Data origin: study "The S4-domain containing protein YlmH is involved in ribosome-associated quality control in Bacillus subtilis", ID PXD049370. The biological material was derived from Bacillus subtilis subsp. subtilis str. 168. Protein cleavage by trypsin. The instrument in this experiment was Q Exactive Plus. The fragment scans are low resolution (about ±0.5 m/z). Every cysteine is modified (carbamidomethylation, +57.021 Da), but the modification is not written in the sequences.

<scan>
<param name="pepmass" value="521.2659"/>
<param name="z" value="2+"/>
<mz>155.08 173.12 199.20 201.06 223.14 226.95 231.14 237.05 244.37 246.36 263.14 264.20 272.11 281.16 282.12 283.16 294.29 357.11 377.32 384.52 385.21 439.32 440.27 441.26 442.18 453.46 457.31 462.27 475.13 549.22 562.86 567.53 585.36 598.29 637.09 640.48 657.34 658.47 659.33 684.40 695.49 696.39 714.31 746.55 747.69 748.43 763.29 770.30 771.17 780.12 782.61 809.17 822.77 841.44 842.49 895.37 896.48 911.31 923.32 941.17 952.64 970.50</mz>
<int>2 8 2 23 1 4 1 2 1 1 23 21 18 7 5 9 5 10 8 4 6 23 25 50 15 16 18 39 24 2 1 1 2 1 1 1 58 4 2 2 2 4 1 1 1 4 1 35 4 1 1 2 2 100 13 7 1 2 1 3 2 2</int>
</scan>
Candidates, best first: {"AEAIEAYFK": 0.99}
Modified residues: none
Share of listed intensity explained: 56%
Cleavages seen: 6 of 8
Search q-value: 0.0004
From protein: Central glycolytic genes regulator (cggR, O32253)
Location: 311-319
Organism: Bacillus subtilis
Residues the ladder does not order: A1-E2, E5-A6
Explained peaks:
a2 173.12
b2 201.06
b3 272.11
y2 294.29
b4 385.21
y3-18 439.32
y3-17 440.27
y3 457.31
b6 585.36
y5 657.34
y5 13C 658.47
b7 748.43
y6 770.30
y6 13C 771.17
y7 841.44
y7 13C 842.49
b8 895.37
b8 13C 896.48